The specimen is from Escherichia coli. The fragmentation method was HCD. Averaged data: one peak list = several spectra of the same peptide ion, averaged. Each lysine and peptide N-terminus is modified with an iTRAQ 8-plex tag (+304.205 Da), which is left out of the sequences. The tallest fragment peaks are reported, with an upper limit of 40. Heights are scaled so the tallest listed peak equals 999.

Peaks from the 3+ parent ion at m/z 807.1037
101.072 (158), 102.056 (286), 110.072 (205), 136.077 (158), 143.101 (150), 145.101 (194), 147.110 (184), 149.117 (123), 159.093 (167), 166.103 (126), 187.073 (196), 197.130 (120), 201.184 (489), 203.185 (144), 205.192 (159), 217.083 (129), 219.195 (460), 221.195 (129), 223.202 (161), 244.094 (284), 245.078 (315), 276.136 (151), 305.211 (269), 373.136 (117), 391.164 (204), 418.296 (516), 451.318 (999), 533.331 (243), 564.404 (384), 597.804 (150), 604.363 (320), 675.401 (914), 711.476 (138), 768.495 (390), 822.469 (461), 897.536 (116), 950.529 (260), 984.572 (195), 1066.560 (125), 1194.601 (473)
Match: IDAAFQDEVAASEGFLK, secure
Modifications: only the fixed ones | Cleavages seen: 13 of 16 | Protein: Histidine-binding periplasmic protein (hisJ, P0AEU0) | Order taken from the database: D7-E8, V9-A11
Explained peaks: 451.318 = y1, 564.404 = y2, 711.476 = y3, 768.495 = y4, 897.536 = y5, 984.572 = y6, 418.296 = b1, 533.331 = b2, 604.363 = b3, 675.401 = b4, 822.469 = b5, 950.529 = b6, 1194.601 = b8, 187.073 = int DA, 217.083 = int SE, 244.094 = int QD, 245.078 = int DE, 276.136 = int FQ, 373.136 = int QDE, 391.164 = int FQD, 101.072 = imm Q, 102.056 = imm E, 305.211 = tag ion